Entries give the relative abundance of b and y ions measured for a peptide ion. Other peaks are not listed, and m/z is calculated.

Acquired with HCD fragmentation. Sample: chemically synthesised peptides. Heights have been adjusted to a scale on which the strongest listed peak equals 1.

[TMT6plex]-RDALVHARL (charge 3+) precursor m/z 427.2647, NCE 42
132.102/0.020 = y(1)+,193.639/0.260 = b(1)++
248.653/0.260 = y(4)++,251.153/1.000 = b(2)++
286.671/0.380 = b(3)++,288.203/0.060 = y(2)+
298.187/0.050 = y(5)++,343.213/0.300 = b(4)++
359.240/0.370 = y(3)+,386.271/0.050 = b(1)+
392.748/0.500 = b(5)++,461.277/0.320 = b(6)++
496.299/0.670 = y(4)+,496.796/0.060 = b(7)++
501.298/0.120 = b(2)+,572.335/0.130 = b(3)+
595.367/0.310 = y(5)+,685.419/0.300 = b(4)+
708.452/0.060 = y(6)+,779.489/0.110 = y(7)+
784.488/0.250 = b(5)+,894.516/0.070 = y(8)+

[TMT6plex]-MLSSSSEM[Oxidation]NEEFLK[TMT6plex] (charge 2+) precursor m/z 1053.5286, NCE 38
361.211/0.820 = b(1)+,376.276/1.000 = y(1)+
474.295/0.490 = b(2)+,489.360/0.390 = y(2)+
561.327/0.350 = b(3)+,636.428/0.400 = y(3)+
648.359/0.170 = b(4)+,735.391/0.170 = b(5)+
765.471/0.210 = y(4)+,822.423/0.170 = b(6)+
894.513/0.090 = y(5)+,951.465/0.260 = b(7)+
1008.556/0.130 = y(6)+

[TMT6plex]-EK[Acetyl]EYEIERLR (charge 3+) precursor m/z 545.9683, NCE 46
175.119/0.980 = y(1)+,222.656/0.240 = y(3)++
265.163/0.080 = b(2)++,287.177/0.050 = y(4)++
288.203/0.350 = y(2)+,329.684/0.040 = b(3)++
343.719/0.270 = y(5)++,359.213/0.570 = b(1)+
408.240/0.040 = y(6)++,444.304/0.100 = y(3)+
489.772/0.160 = y(7)++,529.318/1.000 = b(2)+
554.293/0.030 = y(8)++,573.347/0.060 = y(4)+
639.346/0.110 = y(9)++,658.361/0.900 = b(3)+
674.851/0.010 = b(8)++,686.431/0.070 = y(5)+
815.473/0.030 = y(6)+,821.424/0.190 = b(4)+
950.467/0.130 = b(5)+,978.537/0.030 = y(7)+
1063.551/0.020 = b(6)+,1107.579/0.020 = y(8)+
1192.594/0.020 = b(7)+,1277.685/0.010 = y(9)+

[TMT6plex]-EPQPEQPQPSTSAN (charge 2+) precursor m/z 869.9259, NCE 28
133.061/0.060 = y(1)+,204.098/0.040 = y(2)+
291.130/0.040 = y(3)+,359.213/0.140 = b(1)+
392.178/0.060 = y(4)+,576.262/0.750 = y(6)+
584.324/0.370 = b(3)+,801.374/0.360 = y(8)+
810.419/0.190 = b(5)+,929.432/0.020 = y(9)+
938.478/1.000 = b(6)+,1035.531/0.020 = b(7)+
1155.528/0.070 = y(11)+,1163.589/0.910 = b(8)+
1347.674/0.050 = b(10)+,1380.639/0.020 = y(13)+
1448.722/0.040 = b(11)+

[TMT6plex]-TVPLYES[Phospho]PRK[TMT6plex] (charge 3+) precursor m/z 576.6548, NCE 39
266.692/0.040 = y(2)++,315.218/1.000 = y(3)++
331.218/0.430 = b(1)+,376.276/0.440 = y(1)+
430.286/0.790 = b(2)+,629.430/0.020 = y(3)+
640.423/0.350 = b(4)+,803.486/0.090 = b(5)+
932.529/0.050 = b(6)+

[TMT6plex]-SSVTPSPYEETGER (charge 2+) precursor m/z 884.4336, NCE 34
175.119/0.450 = y(1)+,304.162/0.020 = y(2)+
317.202/0.380 = b(1)+,361.183/0.080 = y(3)+
404.234/0.520 = b(2)+,462.231/0.400 = y(4)+
490.720/0.030 = y(8)++,503.303/0.690 = b(3)+
591.273/0.250 = y(5)+,604.350/1.000 = b(4)+
633.286/0.010 = y(11)++,701.403/0.010 = b(5)+
720.316/0.040 = y(6)+,788.435/0.300 = b(6)+
980.432/0.120 = y(8)+,1048.551/0.050 = b(8)+
1067.464/0.050 = y(9)+,1164.517/0.490 = y(10)+
1177.594/0.080 = b(9)+,1265.564/0.170 = y(11)+
1306.636/0.060 = b(10)+,1364.633/0.050 = y(12)+
1407.684/0.010 = b(11)+,1451.665/0.050 = y(13)+
1593.748/0.020 = b(13)+

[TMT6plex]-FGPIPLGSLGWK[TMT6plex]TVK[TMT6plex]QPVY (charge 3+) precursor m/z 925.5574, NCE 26
281.150/0.100 = y(2)+,377.239/0.900 = b(1)+
378.202/0.500 = y(3)+,434.260/0.550 = b(2)+
506.261/0.250 = y(4)+,644.397/0.850 = b(4)+
710.950/0.200 = y(8)++,803.990/0.200 = y(9)++
832.500/0.600 = y(10)++,854.534/0.100 = b(6)+
856.519/1.000 = b(12)++,863.519/0.400 = y(5)+
889.042/0.150 = y(11)++,907.042/0.350 = b(13)++
911.555/0.450 = b(7)+,932.558/0.100 = y(12)++
956.577/0.400 = b(14)++,961.069/0.100 = y(13)++
962.587/0.100 = y(6)+,1063.635/0.200 = y(7)+
1066.138/0.600 = y(15)++,1111.671/0.100 = b(9)+
1135.206/0.250 = b(15)++,1171.206/0.200 = y(17)++
1199.235/0.350 = b(16)++,1199.717/0.800 = y(18)++

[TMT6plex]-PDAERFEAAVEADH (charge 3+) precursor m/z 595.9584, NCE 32
156.077/0.890 = y(1)+,271.104/0.210 = y(2)+
342.141/0.100 = y(3)+,399.719/0.070 = b(5)++
442.250/0.170 = b(2)+,471.183/0.050 = y(4)+
513.287/0.030 = b(3)+,537.775/0.060 = b(7)++
570.252/0.020 = y(5)+,572.773/0.030 = y(10)++
573.293/0.050 = b(8)++,608.812/0.170 = b(9)++
641.289/0.020 = y(6)+,642.330/0.050 = b(4)+
658.346/0.180 = b(10)++,672.813/0.070 = y(12)++
712.326/0.040 = y(7)+,722.867/0.400 = b(11)++
758.386/0.150 = b(12)++,815.899/1.000 = b(13)++
988.437/0.010 = y(9)+,1216.616/0.010 = b(9)+

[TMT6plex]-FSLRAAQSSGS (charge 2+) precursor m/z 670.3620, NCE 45
106.050/0.341 = y(1)+,163.071/0.506 = y(2)+
250.103/0.094 = y(3)+,337.135/0.071 = y(4)+
377.239/0.635 = b(1)+,402.750/0.071 = b(5)++
438.269/0.094 = b(6)++,464.271/1.000 = b(2)+
465.194/0.024 = y(5)+,502.298/0.118 = b(7)++
545.814/0.047 = b(8)++,577.355/0.494 = b(3)+
589.330/0.047 = b(9)++,617.841/0.024 = b(10)++
733.456/0.047 = b(4)+,763.369/0.059 = y(8)+
804.493/0.035 = b(5)+,875.530/0.082 = b(6)+
876.453/0.082 = y(9)+,963.485/0.141 = y(10)+
1003.589/0.012 = b(7)+

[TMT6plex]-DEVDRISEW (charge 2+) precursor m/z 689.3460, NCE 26
205.097/0.180 = y(1)+,334.140/0.040 = y(2)+
345.197/0.220 = b(1)+,421.172/0.040 = y(3)+
422.722/0.210 = b(5)++,474.240/0.150 = b(2)+
479.264/0.060 = b(6)++,522.780/0.090 = b(7)++
573.308/0.350 = b(3)+,587.301/1.000 = b(8)++
688.335/0.950 = b(4)+,690.357/0.930 = y(5)+
805.384/0.060 = y(6)+,904.452/0.240 = y(7)+
1033.495/0.420 = y(8)+,1173.595/0.060 = b(8)+

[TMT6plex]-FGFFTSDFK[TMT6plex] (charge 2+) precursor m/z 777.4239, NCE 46
376.276/0.520 = y(1)+,377.239/0.740 = b(1)+
434.260/1.000 = b(2)+,523.344/0.680 = y(2)+
581.328/0.700 = b(3)+,638.371/0.120 = y(3)+
725.403/0.130 = y(4)+,728.397/0.260 = b(4)+
826.451/0.100 = y(5)+,829.445/0.080 = b(5)+
916.477/0.040 = b(6)+,973.519/0.050 = y(6)+
1031.504/0.140 = b(7)+,1177.609/0.020 = y(8)+